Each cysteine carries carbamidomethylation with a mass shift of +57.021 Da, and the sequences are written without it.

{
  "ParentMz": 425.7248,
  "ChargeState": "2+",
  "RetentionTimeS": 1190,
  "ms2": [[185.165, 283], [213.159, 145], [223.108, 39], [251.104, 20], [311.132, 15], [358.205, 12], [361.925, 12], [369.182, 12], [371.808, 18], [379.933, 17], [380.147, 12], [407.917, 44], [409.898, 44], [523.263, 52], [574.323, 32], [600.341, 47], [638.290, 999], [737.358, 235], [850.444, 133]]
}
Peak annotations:
523.263  y4
638.290  y5
737.358  y6
369.182  y6++
213.159  b2
311.132  y5-NH3++
185.165  a2
850.444  p
Suggested sequence: IVDSNFR
Confidence in the match: 0.90
Modifications: none | Precursor error: +0.7 ppm | Share of listed intensity explained: 86% | Bonds covered: 3 of 6 | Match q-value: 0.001 | Protein: Oligopeptide transporter like (CEY00_Acc20331, A0A2R6Q996) | Location: 334-340 | Taxon: Actinidia chinensis | Residues whose order the peaks leave open: S4-R7

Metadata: Taxonomy: Actinidia chinensis. Conditions of this sample: material: extracellular vesicles from pollen; treatment: germinated pollen; medium: germination medium (10% sucrose, boric acid, calcium nitrate). The peptides result from digestion with trypsin. Data were collected on TripleTOF 6600.